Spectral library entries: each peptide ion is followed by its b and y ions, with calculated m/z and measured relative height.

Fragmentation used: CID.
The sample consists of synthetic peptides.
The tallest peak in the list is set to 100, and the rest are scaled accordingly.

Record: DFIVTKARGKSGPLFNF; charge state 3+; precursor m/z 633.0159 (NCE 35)
263.1026 23 b2
280.1292 5 y2
376.1867 12 b3
388.2211 1 b7 2+
427.1976 1 y3
455.2451 1 y8 2+
466.2716 2 b8 2+
475.2551 4 b4
483.7558 1 y9 2+
494.7823 1 b9 2+
540.2817 8 y4
558.8298 3 b10 2+
561.8063 1 y10 2+
576.3028 3 b5
597.3250 6 y11 2+
637.3344 1 y5
661.3724 7 y12 2+
679.3830 9 b13 2+
694.3559 1 y6
704.3978 3 b6
711.8962 41 y13 2+
735.9250 23 b14 2+
761.4304 100 y14 2+
775.4349 2 b7
781.3879 1 y7
809.4592 82 b15 2+
817.9725 72 y15 2+
866.4807 40 b16 2+
891.5067 1 y16 2+
909.4828 1 y8
931.5359 1 b8
966.5043 1 y9
988.5574 1 b9
1116.6523 1 b10
1122.6055 1 y10
1193.6426 1 y11
1203.6844 1 b11
1260.7059 1 b12
1357.7587 1 b13
1422.7852 1 y13
1470.8428 1 b14

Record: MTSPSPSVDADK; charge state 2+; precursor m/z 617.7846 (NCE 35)
233.0954 19 b2
262.1397 1 y2
320.1275 6 b3
333.1768 3 y3
366.1821 1 y7 2+
409.6982 4 y8 2+
417.1802 2 b4
448.2038 7 y4
458.2245 15 y9 2+
501.7405 100 y10 2+
504.2122 6 b5
547.2722 1 y5
552.2644 8 y11 2+
601.2650 2 b6
634.3043 1 y6
688.2971 1 b7
731.3570 18 y7
787.3655 4 b8
818.3890 7 y8
902.3924 4 b9
915.4418 88 y9
973.4295 3 b10
1002.4738 60 y10
1088.4564 3 b11
1103.5215 8 y11

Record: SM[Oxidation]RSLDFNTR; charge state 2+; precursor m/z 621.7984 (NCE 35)
175.1190 1 y1
235.0747 1 b2
276.1666 2 y2
296.1496 1 b5 2+
353.6631 1 b6 2+
383.1981 1 y6 2+
390.2096 1 y3
391.1758 2 b3
427.1973 1 b7 2+
478.2079 1 b4
484.2187 1 b8 2+
504.7647 3 y8 2+
534.7426 1 b9 2+
537.2780 100 y4
578.2824 4 y9 2+
652.3049 4 y5
706.3188 62 b6
765.3890 2 y6
852.4210 10 y7
853.3873 5 b7
967.4302 2 b8
1008.5221 1 y8
1068.4779 2 b9
1155.5575 1 y9

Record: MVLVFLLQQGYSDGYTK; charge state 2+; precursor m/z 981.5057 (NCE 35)
344.2002 5 b3
411.2238 4 y3
443.2686 6 b4
445.6982 1 y8 2+
468.2453 13 y4
509.7274 1 y9 2+
573.7567 1 y10 2+
583.2722 19 y5
590.3371 9 b5
630.2988 2 y11 2+
670.3043 49 y6
686.8408 1 y12 2+
703.4211 37 b6
760.3750 4 y13 2+
809.9092 4 y14 2+
816.5052 57 b7
833.3676 36 y7
866.4512 5 y15 2+
890.3890 100 y8
915.9855 2 y16 2+
944.5638 46 b8
1018.4476 55 y9
1072.6223 51 b9
1129.6438 52 b10
1146.5062 65 y10
1259.5902 39 y11
1292.7072 37 b11
1372.6743 20 y12
1379.7391 13 b12
1494.7661 11 b13
1519.7427 25 y13
1551.7876 8 b14
1618.8112 5 y14
1714.8510 24 b15
1731.8953 1 y15
1815.8986 9 b16
1830.9636 1 y16

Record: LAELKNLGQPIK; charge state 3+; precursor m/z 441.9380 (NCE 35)
147.1128 1 y1
179.1284 1 y3 2+
185.1284 10 b2
243.1577 1 y4 2+
260.1969 1 y2
271.6685 1 y5 2+
278.1787 1 b5 2+
314.1711 2 b3
328.2105 1 y6 2+
335.2001 1 b6 2+
357.2496 5 y3
385.2320 1 y7 2+
391.7422 1 b7 2+
420.2529 1 b8 2+
427.2551 1 b4
449.2794 3 y8 2+
484.2822 2 b9 2+
485.3082 2 y4
505.8215 8 y9 2+
532.8086 1 b10 2+
542.3297 6 y5
555.3501 1 b5
570.3428 100 y10 2+
589.3506 1 b11 2+
605.8613 45 y11 2+
655.4138 1 y6
669.3930 1 b6
769.4567 1 y7
782.4771 1 b7
839.4985 1 b8
897.5516 1 y8
967.5571 1 b9
1010.6357 1 y9
1064.6099 1 b10

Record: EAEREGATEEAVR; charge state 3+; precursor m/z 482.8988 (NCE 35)
173.1159 1 y3 2+
175.1190 15 y1
201.0870 2 b2
237.6372 1 y4 2+
274.1874 21 y2
302.1585 15 y5 2+
308.1403 1 b5 2+
330.1296 2 b3
345.2245 44 y3
352.6823 95 y6 2+
372.1696 3 b7 2+
388.2009 5 y7 2+
416.7116 3 y8 2+
422.6934 9 b8 2+
474.2671 100 y4
486.2307 1 b4
487.2147 1 b9 2+
551.7360 11 b10 2+
559.2834 5 y10 2+
587.2546 5 b11 2+
603.3097 68 y5
615.2733 2 b5
623.8047 23 y11 2+
636.7888 3 b12 2+
659.3233 3 y12 2+
672.2947 1 b6
704.3574 35 y6
743.3318 5 b7
775.3945 2 y7
832.4159 1 y8
844.3795 2 b8
961.4585 1 y9
973.4221 1 b9
1102.4647 1 b10
1173.5018 1 b11